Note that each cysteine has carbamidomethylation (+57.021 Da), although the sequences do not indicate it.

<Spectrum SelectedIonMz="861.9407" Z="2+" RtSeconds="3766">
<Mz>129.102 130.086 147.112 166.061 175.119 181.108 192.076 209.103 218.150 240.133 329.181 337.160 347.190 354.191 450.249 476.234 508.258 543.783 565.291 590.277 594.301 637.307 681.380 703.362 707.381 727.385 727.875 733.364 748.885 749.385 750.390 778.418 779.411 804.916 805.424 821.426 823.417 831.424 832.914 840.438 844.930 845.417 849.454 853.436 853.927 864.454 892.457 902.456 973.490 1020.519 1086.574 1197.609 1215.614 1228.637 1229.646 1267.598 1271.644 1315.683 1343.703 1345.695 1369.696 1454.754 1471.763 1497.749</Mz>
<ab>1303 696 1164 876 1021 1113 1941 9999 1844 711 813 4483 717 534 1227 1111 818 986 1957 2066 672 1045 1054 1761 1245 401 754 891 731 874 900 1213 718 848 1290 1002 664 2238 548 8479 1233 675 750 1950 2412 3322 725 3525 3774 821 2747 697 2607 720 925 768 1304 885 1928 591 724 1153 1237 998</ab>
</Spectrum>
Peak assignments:
- 129.102: y1-H2O+
- 130.086: y1-NH3+
- 147.112: y1+
- 181.108: a2+
- 209.103: b2+
- 218.150: y2+
- 329.181: y3-H2O+
- 337.160: b3+
- 347.190: y3+
- 476.234: y4+
- 508.258: b4+
- 543.783: y10++
- 590.277: y5+
- 637.307: b5+
- 703.362: y6+
- 733.364: b6-NH3+
- 748.885: y13-H2O++
- 749.385: y13-NH3++
- 750.390: b6+
- 821.426: b7+
- 831.424: y7+
- 853.436: precursor-NH3++
- 892.457: b8+
- 902.456: y8+
- 973.490: y9+
- 1020.519: b9+
- 1086.574: y10+
- 1197.609: y11-H2O+
- 1215.614: y11+
- 1229.646: b11-H2O+
- 1369.696: y12-NH3+
- 1497.749: y13-NH3+
Call: AHQK(carb)ELAAQLNEEAK (leaning, 70%); alternatively (carb)-AHQKELAAQLNEEAK (doubtful, 30%)
Positional isomers that this scan does not fully resolve.
Source protein: FACT complex subunit SPT16 (SUPT16H, Q9Y5B9)
Precursor neutral mass: 1721.867 Da

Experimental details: The sample was obtained from Homo sapiens. Experimental condition: strain: LoVo. Cleaved with trypsin. Peptide fragmentation: HCD.